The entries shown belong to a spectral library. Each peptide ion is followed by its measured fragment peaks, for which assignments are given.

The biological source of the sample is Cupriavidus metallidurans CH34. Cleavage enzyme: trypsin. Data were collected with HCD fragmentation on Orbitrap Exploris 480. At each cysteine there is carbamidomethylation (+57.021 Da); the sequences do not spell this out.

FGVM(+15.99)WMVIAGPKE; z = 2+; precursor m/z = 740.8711
155.049 (19.7); 155.081 (21.0); 159.091 (22.9) [W immonium]; 166.086 (26.0)
169.097 (40.9); 171.113 (41.7); 175.119 (53.9); 183.112 (28.4)
183.149 (43.1); 185.093 (23.4); 185.165 (20.4); 186.087 (24.5)
197.129 (26.3); 199.180 (25.4); 200.139 (28.3); 201.122 (41.3)
204.134 (24.5); 205.097 (66.2) [b_2]; 211.142 (25.5); 213.160 (20.2)
214.157 (18.0); 226.119 (74.9) [int AGP]; 226.153 (74.1); 227.176 (25.5)
228.133 (30.6); 240.134 (21.4); 244.132 (22.0); 283.175 (24.0) [int GPK]
285.158 (21.4); 304.166 (80.4) [b_3]; 306.124 (22.7); 326.189 (17.4)
334.121 (21.7); 373.208 (28.4) [y_3]; 387.202 (24.9) [b_4-CH4SO]; 416.259 (18.6)
430.230 (85.6) [y_4]; 451.200 (31.9) [b_4]; 465.160 (17.6) [int M(+15.99)WM]; 501.270 (92.0) [y_5]
557.287 (33.3); 607.342 (19.9); 614.348 (53.4) [y_6]; 642.362 (19.0)
652.333 (22.2); 675.360 (47.3); 713.416 (47.7) [y_7]; 716.401 (36.8)
788.436 (24.0); 803.431 (44.7); 821.368 (35.5); 844.463 (71.5) [y_8]
895.482 (17.7); 904.431 (20.1); 917.468 (26.0); 918.444 (22.9)
931.484 (25.2); 988.526 (25.5); 1017.535 (17.5); 1019.446 (20.0)
1030.538 (100.0) [y_9]; 1089.546 (38.0); 1113.577 (42.7) [y_10-CH4SO]; 1177.572 (25.0) [y_10]
Match confidence: 99%

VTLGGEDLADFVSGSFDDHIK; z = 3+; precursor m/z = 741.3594
155.118 (5.0); 157.133 (11.3) [int LA-CO]; 171.113 (5.2) [int LG]; 173.128 (49.3) [a_2]
183.113 (28.1) [b_2-H2O]; 185.128 (8.0) [int LA]; 187.071 (8.1) [int GE]; 187.144 (23.7) [int TL-CO]
201.123 (40.1) [b_2]; 215.139 (4.8) [int TL]; 219.149 (5.8); 223.155 (4.3) [int HI-CO]
229.118 (8.0) [int DL]; 235.107 (7.2) [int SF]; 244.093 (7.9) [int GGE]; 245.074 (5.5) [int ED]
251.150 (7.9) [int HI]; 253.093 (4.8) [int DH]; 260.196 (5.6) [y_2]; 263.101 (6.6) [int DF]
296.197 (10.9) [b_3-H2O]; 300.155 (7.2) [int DLA]; 302.097 (8.7) [int GED]; 334.138 (4.1) [int ADF]
357.179 (4.5) [int LGGE]; 357.249 (5.7); 359.119 (16.9) [int GGED]; 397.255 (25.7) [y_3]
415.180 (6.8) [int GEDL]; 426.196 (5.8); 444.207 (9.8); 454.193 (7.5)
472.204 (16.1); 512.282 (16.9) [y_4]; 543.239 (6.7); 627.312 (9.7) [y_5]
658.259 (7.9); 659.243 (8.1); 668.325 (4.1); 672.321 (11.3) [b_7]
718.277 (8.6); 746.271 (18.7); 767.396 (4.5) [b_8-H2O]; 771.352 (10.7)
772.336 (8.9); 774.379 (13.1) [y_6]; 785.404 (6.4) [b_8]; 805.337 (5.7)
831.363 (6.8); 845.347 (5.0); 859.359 (16.7); 861.411 (14.7) [y_7]
872.392 (4.3); 900.422 (5.8) [y_8-H2O]; 918.429 (40.1) [y_8]; 953.452 (4.6) [b_10-H2O]
958.433 (4.8); 971.466 (17.2) [b_10]; 987.451 (9.5) [y_9-H2O]; 1005.462 (100.0) [y_9]
1104.532 (31.1) [y_10]; 1251.602 (15.4) [y_11]; 1366.628 (23.5) [y_12]; 1437.663 (20.2) [y_13]
Match confidence: 99%